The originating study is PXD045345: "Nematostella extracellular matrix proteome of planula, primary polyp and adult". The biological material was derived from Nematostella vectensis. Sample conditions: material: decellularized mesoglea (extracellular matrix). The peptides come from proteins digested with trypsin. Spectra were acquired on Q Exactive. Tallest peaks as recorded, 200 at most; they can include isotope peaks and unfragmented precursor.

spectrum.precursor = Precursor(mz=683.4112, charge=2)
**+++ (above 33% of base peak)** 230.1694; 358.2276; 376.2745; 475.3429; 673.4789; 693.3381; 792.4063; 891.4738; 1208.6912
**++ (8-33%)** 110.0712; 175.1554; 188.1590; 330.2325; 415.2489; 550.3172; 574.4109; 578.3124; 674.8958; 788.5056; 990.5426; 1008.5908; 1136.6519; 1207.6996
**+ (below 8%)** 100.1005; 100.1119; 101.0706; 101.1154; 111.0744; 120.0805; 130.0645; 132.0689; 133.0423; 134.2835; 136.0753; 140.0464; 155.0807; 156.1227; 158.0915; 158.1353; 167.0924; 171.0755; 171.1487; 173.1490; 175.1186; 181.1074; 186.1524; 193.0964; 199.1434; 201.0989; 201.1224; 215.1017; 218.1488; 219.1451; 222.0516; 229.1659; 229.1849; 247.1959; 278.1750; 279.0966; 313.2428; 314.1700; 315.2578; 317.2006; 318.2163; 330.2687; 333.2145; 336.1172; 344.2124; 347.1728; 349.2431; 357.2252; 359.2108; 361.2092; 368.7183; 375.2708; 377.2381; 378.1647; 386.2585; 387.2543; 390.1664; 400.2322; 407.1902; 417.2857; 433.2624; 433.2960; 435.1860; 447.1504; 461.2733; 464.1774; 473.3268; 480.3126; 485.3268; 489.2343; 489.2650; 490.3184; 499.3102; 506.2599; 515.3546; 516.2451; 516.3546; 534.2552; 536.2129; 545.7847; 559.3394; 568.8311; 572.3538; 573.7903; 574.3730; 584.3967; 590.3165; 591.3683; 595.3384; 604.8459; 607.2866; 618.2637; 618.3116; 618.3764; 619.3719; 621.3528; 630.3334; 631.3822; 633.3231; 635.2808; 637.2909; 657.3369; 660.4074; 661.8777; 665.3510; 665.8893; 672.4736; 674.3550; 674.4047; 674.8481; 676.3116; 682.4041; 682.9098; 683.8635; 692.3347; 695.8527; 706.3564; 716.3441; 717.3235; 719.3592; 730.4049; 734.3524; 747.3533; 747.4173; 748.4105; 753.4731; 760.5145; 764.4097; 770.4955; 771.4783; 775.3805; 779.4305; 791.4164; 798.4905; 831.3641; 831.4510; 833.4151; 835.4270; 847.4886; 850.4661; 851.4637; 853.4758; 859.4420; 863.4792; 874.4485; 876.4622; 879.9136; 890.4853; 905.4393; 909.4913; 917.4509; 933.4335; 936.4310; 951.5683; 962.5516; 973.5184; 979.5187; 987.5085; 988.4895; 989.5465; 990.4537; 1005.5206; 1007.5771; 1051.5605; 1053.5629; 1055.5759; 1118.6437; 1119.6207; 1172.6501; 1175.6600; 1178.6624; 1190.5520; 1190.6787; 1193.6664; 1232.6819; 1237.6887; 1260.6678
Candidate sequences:
1. (+229.16)-QGYDVVVK(+229.16) | very high, 99%
Modifications: a TMT 6/10/11-plex tag on the N-terminus and a TMT 6/10/11-plex tag on K8 | Molecular formula: C57[13C]8H106N12[15N]2O17 | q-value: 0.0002 | Source protein: Group XV phospholipase A2 (NEMVEDRAFT_v1g192479, A7SQQ2) | Neutral mass: 1364.808 Da | Residues the ladder does not order: none
Peak annotations: y1 376.2745; y2 475.3429; y3 574.4109; y4 673.4789; y5 788.5056; y6 951.5683; y7 1008.5908; b1 358.2276; b2 415.2489; b3 578.3124; b4 693.3381; b5 792.4063; b6 891.4738; b7 990.5426; y5-H2O 770.4955; y5-NH3 771.4783; b4-NH3 676.3116; b5-NH3 775.3805; b6-NH3 874.4485; b7-NH3 973.5184; a1 330.2325; a2 387.2543; a3 550.3172; a5 764.4097; a6 863.4792; a7 962.5516; prec-H2O++ 674.4047; prec-NH3++ 674.8958; int(VV-CO) 171.1487; int(VV) 199.1434; int(DV) 215.1017; int(YD) 279.0966; int(DVV) 314.1700; int(GYD) 336.1172; int(YDV) 378.1647; int(GYDV) 435.1860; imm Q 101.0706; imm Y 136.0753; whole tag 230.1694